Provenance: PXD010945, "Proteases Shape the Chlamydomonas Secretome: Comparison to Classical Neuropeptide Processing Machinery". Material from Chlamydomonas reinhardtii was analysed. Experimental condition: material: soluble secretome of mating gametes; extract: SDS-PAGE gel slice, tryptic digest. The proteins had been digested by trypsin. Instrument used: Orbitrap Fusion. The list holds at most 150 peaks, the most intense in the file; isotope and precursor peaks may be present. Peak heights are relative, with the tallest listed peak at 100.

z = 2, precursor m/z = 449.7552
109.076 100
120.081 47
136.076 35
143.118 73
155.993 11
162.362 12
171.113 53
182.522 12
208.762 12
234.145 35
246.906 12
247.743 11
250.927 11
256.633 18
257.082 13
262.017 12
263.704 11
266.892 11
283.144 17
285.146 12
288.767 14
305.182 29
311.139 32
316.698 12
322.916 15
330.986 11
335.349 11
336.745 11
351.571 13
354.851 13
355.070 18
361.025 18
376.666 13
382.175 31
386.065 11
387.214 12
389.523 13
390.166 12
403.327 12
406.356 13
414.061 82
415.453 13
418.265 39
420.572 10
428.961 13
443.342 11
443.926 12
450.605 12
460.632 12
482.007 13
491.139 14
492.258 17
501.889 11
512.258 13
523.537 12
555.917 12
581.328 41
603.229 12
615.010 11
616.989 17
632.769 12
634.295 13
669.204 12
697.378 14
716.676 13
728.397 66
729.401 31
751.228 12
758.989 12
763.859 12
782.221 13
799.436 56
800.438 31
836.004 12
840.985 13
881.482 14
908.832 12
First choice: VAFYLASK
Confidence: 0.99
Modified residues: none; Chemical formula: C44H67N9O11; Monoisotopic mass: 897.4960 Da; Intensity explained: 36%; Bond coverage: 6 of 7; Protein: Uncharacterized protein (CHLRE_02g117550v5, A8JGU6); Position in protein: 186-193; Protein's organism: Chlamydomonas reinhardtii; Residues whose order the peaks leave open: S7-K8
Ions assigned: 234.15 y2, 305.18 y3, 418.27 y4, 581.33 y5, 728.40 y6, 799.44 y7, 171.11 b2, 143.12 a2, 382.18 AFY internal, 120.08 imm(F), 136.08 imm(Y), 729.40 y6 isotope, 800.44 y7 isotope